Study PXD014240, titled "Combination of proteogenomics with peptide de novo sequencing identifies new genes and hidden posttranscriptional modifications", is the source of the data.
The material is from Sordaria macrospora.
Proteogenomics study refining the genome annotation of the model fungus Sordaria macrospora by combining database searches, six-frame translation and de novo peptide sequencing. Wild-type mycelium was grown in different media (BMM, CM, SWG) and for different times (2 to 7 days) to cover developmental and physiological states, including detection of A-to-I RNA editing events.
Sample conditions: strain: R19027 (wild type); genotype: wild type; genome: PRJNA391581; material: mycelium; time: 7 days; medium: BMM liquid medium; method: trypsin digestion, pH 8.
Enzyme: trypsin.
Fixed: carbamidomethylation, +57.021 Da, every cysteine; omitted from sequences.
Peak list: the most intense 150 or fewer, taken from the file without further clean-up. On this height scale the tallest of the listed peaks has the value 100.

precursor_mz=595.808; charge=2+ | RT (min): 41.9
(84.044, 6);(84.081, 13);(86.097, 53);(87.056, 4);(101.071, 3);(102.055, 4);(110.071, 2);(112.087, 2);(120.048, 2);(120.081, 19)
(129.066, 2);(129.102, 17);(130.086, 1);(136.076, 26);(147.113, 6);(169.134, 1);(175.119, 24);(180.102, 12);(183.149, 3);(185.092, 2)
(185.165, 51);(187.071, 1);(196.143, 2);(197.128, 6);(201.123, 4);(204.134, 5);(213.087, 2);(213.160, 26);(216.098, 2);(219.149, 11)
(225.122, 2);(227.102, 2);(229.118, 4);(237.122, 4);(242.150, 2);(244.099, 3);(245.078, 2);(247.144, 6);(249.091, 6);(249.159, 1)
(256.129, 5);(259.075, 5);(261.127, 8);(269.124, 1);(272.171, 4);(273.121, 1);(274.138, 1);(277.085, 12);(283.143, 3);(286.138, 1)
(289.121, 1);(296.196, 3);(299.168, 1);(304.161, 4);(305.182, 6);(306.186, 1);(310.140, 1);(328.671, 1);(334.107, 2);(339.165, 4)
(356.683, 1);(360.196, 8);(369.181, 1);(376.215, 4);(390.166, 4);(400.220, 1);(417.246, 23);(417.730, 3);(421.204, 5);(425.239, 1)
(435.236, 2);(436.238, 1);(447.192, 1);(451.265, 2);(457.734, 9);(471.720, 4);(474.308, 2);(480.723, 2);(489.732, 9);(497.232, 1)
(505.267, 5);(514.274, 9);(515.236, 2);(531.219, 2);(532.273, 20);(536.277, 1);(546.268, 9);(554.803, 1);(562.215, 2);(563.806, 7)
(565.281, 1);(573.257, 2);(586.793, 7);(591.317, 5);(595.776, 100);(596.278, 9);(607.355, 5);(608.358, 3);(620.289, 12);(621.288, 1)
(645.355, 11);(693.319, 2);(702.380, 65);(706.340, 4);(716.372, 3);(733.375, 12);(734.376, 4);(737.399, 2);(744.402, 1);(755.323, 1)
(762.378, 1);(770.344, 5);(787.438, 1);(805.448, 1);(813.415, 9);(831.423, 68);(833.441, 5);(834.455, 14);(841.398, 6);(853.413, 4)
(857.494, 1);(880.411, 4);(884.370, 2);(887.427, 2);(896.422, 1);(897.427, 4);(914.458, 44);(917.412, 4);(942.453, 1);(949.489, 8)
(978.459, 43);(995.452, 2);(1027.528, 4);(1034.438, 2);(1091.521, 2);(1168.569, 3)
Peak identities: 175.119 = y1 +R | 304.161 = y2 +E | 417.246 = y3 +L | 532.273 = y4 +D | 645.355 = y5 +L | 702.380 = y6 +G | 831.423 = y7 +E | 978.459 = y8 +M[Oxidation] | 489.732 = y8^2 | 213.160 = b2 +VL | 360.196 = b3 +M[Oxidation] | 400.220 = y3-17 | 813.415 = y7-18 | 914.458 = y8-64 | 457.734 = y8-64^2 | 480.723 = y8-18^2 | 296.196 = b3-64 | 425.239 = b4-64 | 185.165 = a2 | 563.806 = precursor-64^2 | 187.071 = internal EG | 201.123 = internal LD-28 | 229.118 = internal LD | 249.091 = internal M[Oxidation]E-28 | 259.075 = internal M[Oxidation]E-18 | 261.127 = internal LM[Oxidation] | 277.085 = internal M[Oxidation]E | 286.138 = internal GLD | 334.107 = internal M[Oxidation]EG | 447.192 = internal LM[Oxidation]EG | 84.044 = E-18 immonium | 86.097 = L/I immonium | 102.055 = E immonium | 112.087 = R-17 immonium
Rank 1: VLM[Oxidation]EGLDLER (99%)
Modified residues: oxidation on M3
Explained intensity: 51%
Protein: Isovaleryl-CoA dehydrogenase (SMACR_05027, A0A8S9A244)
Residues: 319-328
Species: Sordaria macrospora
Precursor neutral mass: 1189.601 Da
Order not shown by the fragments: V1-L2
Likely also present: KVFVQANTYLDEATGK, charge 3, m/z 595.31; its peaks: 147.113 = y1 | 204.134 = y2 | 305.182 = y3 | 474.308 = b4 | 620.289 = y6 | 733.375 = y7